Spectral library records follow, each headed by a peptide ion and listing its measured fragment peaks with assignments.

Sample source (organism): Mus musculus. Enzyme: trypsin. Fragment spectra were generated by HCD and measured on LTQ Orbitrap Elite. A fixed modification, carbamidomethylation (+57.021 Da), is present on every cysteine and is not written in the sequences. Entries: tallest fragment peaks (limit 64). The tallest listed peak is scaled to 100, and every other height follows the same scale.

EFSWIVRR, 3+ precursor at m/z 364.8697
120.081 (35) (imm F)
129.102 (6)
130.065 (4)
132.081 (5)
136.076 (3)
141.102 (12)
147.113 (4)
159.092 (16) (imm W)
170.060 (3)
175.119 (19) (y1)
176.092 (4)
178.277 (2)
186.092 (6)
187.087 (7)
201.123 (2)
215.648 (6) (y3++)
222.103 (9)
226.155 (4)
231.113 (42)
234.103 (2)
234.638 (3)
244.166 (32)
246.124 (12) (internal SW-CO)
249.124 (6) (a2)
251.150 (2)
258.124 (3)
258.638 (3)
259.108 (3) (b2-H2O)
272.189 (33) (y4++)
274.119 (11) (internal SW)
274.188 (2)
285.675 (3)
287.151 (2)
288.203 (2)
299.175 (2)
300.171 (4) (internal WI)
314.194 (2) (y2-NH3)
331.216 (2)
342.175 (2)
345.224 (2)
346.226 (3)
347.184 (3)
348.204 (5)
356.175 (2)
356.717 (4) (y5-NH3++)
387.273 (2)
399.742 (4) (y6-H2O++)
401.288 (5)
408.746 (100) (y6++)
413.263 (9) (y3-NH3)
413.738 (4)
428.288 (9)
430.290 (6) (y3)
468.268 (2)
473.276 (2) (y7-H2O++)
482.281 (9) (y7++)
507.268 (4)
526.347 (11) (y4-NH3)
543.373 (5) (y4)
587.368 (7)
614.367 (7)
615.363 (4)
642.374 (3)
660.383 (3)
Estimated probability: 99%